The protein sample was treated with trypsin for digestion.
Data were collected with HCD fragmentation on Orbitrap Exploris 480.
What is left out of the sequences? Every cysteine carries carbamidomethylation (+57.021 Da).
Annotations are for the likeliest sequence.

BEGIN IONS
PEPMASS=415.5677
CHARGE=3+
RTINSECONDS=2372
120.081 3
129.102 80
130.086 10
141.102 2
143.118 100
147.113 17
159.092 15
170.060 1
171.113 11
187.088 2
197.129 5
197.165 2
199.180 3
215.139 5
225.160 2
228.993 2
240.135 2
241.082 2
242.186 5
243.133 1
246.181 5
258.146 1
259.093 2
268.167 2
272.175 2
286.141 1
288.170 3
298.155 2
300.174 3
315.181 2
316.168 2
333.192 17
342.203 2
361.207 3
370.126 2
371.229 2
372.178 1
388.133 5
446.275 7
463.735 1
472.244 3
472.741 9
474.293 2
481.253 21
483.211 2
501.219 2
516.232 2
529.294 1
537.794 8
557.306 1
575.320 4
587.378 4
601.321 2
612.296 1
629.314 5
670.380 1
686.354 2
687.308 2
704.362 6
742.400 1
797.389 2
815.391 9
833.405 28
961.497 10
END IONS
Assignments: 147.11 (y1 +K), 333.19 (y2 +W), 446.28 (y3 +L), 575.32 (y4 +E), 704.36 (y5 +E), 833.41 (y6 +E), 961.50 (y7 +K), 481.25 (y7++), 537.79 (y8++ +I), 171.11 (b2 +GL), 670.38 (b6), 129.10 (y1-H2O), 130.09 (y1-NH3), 315.18 (y2-H2O), 316.17 (y2-NH3), 557.31 (y4-H2O), 686.35 (y5-H2O), 815.39 (y6-H2O), 472.24 (y7-H2O++), 472.74 (y7-NH3++), 143.12 (a2), 215.14 (EL-CO internal), 240.14 (KE-H2O internal), 241.08 (EE-H2O internal), 242.19 (IK internal), 243.13 (EL internal), 258.15 (KE internal), 259.09 (EE internal), 370.13 (EEE-H2O internal), 371.23 (IKE internal), 372.18 (EEL internal), 388.13 (EEE internal), 501.22 (EEEL internal), 516.23 (KEEE internal), 159.09 (W immonium)
Sequence: GLIKEEELWK
Certainty: 99%
Other candidates: none
Molecular formula: C58H93N13O17; Theoretical neutral mass: 1243.6812 Da; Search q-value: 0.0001; Measured neutral mass: 1243.681 Da